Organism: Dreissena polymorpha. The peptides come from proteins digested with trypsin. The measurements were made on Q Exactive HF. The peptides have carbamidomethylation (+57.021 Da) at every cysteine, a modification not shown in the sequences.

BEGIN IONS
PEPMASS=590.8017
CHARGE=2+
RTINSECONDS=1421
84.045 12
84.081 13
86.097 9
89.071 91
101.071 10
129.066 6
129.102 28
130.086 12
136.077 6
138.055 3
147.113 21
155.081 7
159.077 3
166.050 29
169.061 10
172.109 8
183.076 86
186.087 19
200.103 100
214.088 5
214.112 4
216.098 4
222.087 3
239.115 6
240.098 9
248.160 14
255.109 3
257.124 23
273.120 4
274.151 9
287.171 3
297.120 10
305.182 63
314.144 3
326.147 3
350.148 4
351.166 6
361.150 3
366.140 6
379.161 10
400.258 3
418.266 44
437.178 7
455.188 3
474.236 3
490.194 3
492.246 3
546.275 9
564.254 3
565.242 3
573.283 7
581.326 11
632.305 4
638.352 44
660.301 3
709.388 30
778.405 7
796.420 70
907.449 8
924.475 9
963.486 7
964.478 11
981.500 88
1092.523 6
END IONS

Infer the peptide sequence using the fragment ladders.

Precursor m/z 590.8017 at 2+ works out to 1179.589 Da neutral mass.

With water plus a proton (19.018) as the starting point, the y ladder from the C-terminus reads:
y1 147.113: +128.095 = K
y2 248.160: +101.047 = T
y3 305.182: +57.022 = G
y4 418.266: +113.084 = L/I
y5 581.326: +163.060 = Y
y6 638.352: +57.026 = G
y7 709.388: +71.036 = A
y8 796.420: +87.032 = S
y9 924.475: +128.055 = Q
y10 981.500: +57.025 = G
What remains between the final y ion and the whole peptide (MH+)? 199.10 = a gap, perhaps A + Q

With a proton (1.007) as the starting point, the b ladder from the N-terminus reads:
b2 200.103: +199.096 = a gap, perhaps A + Q
b3 257.124: +57.021 = G

Together the steps give [199.096]GQSAGYLGTK, with each open stretch written as its mass. Each L may be isoleucine.

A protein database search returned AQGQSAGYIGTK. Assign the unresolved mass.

The gap of 199.096 is AQ, calculated 199.096.
Whole peptide: calculated 1179.588 Da, measured 1179.589.

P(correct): 99%
Ion assignments:
| m/z | ion |
|---|---|
| 84.045 | Imm-Q-NH3 |
| 84.081 | Imm-K-NH3 |
| 86.097 | Imm-L/I |
| 101.071 | Imm-Q |
| 129.066 | internal AG |
| 129.102 | y1-H2O |
| 130.086 | y1-NH3 |
| 136.077 | Imm-Y |
| 147.113 | y1 |
| 159.077 | internal SA |
| 172.109 | a2 |
| 183.076 | b2-NH3 |
| 186.087 | internal QG |
| 200.103 | b2 |
| 216.098 | internal QS |
| 239.115 | b3-H2O |
| 240.098 | b3-NH3 |
| 248.160 | y2 |
| 255.109 | internal GQS-H2O |
| 257.124 | b3 |
| 273.120 | internal GQS |
| 287.171 | y3-H2O |
| 305.182 | y3 |
| 314.144 | internal QGQ |
| 379.161 | internal SAGY |
| 400.258 | y4-H2O |
| 418.266 | y4 |
| 455.188 | b5-NH3 |
| 546.275 | y11-H2O^2 |
| 581.326 | y5 |
| 638.352 | y6 |
| 709.388 | y7 |
| 778.405 | y8-H2O |
| 796.420 | y8 |
| 907.449 | y9-NH3 |
| 924.475 | y9 |
| 963.486 | y10-H2O |
| 964.478 | y10-NH3 |
| 981.500 | y10 |
| 1092.523 | y11-NH3 |